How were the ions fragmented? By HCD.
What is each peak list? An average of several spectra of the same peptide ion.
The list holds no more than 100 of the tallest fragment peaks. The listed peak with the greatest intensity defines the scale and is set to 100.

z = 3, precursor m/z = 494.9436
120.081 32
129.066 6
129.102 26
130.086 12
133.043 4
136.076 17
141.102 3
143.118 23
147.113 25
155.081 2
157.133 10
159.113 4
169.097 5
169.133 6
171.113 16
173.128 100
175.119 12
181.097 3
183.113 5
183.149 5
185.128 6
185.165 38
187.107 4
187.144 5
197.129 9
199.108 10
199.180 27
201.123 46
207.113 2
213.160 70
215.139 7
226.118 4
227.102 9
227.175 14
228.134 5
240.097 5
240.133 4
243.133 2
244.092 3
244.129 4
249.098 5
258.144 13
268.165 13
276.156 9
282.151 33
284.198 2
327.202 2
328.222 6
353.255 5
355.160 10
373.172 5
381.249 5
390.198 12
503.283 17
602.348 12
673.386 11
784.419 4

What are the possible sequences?
LLTPEQQAVLNEK
P(correct): 0.99

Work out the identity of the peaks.
mz,ion
147.113,y1
276.156,y2
390.198,y3
503.283,y4
602.348,y5
673.386,y6
227.175,b2
328.222,b3
129.102,y1-H2O
130.086,y1-NH3
258.144,y2-H2O
373.172,y3-NH3
784.419,y7-NH3
199.180,a2
284.198,internal AVL
327.202,internal VLN
355.160,internal PEQ

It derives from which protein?
Periplasmic protein CpxP (cpxP, P0AE85), residues 123 to 135.

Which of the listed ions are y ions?
y1, y2, y3, y4, y5 and y6.

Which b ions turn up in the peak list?
b2 and b3.